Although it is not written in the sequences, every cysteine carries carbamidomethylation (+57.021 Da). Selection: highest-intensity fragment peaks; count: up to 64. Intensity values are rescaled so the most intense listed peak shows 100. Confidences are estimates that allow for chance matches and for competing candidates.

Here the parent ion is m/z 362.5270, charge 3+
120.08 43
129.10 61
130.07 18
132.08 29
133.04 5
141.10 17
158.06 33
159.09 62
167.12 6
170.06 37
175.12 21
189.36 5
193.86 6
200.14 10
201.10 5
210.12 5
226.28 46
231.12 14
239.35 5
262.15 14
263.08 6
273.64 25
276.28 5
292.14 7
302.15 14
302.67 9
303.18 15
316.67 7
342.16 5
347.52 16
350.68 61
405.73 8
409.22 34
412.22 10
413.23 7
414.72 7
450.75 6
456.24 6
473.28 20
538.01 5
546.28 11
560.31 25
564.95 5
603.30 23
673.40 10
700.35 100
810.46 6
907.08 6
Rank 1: WAKPGHFSR
Conf.: confident, 99%
PTMs: none
Molecular formula: C51H72N16O11
Monoisotopic mass: 1084.5566 Da
Precursor mass error: +2.3 ppm
Backbone bonds with an ion: 7 of 8
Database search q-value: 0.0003
Organism: Chlamydomonas reinhardtii
Precursor neutral mass: 1084.559 Da
Residues whose order the peaks leave open: W1-A2
Peak assignments: 120.08 [F immonium], 159.09 [W immonium], 175.12 [y1], 200.14 [internal AK], 262.15 [y2], 273.64 [y4++], 292.14 [internal PGH], 302.15 [y5++], 350.68 [y6++], 409.22 [y3], 414.72 [y7++], 546.28 [y4], 603.30 [y5], 700.35 [y6]

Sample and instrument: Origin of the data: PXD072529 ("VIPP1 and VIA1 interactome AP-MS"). The study's record names Synechocystis sp. PCC 6803 and Chlamydomonas reinhardtii. Experimental condition: extract: co-immunoprecipitation eluate, in-gel trypsin digest. The digesting enzyme was trypsin. Which fragmentation method? HCD.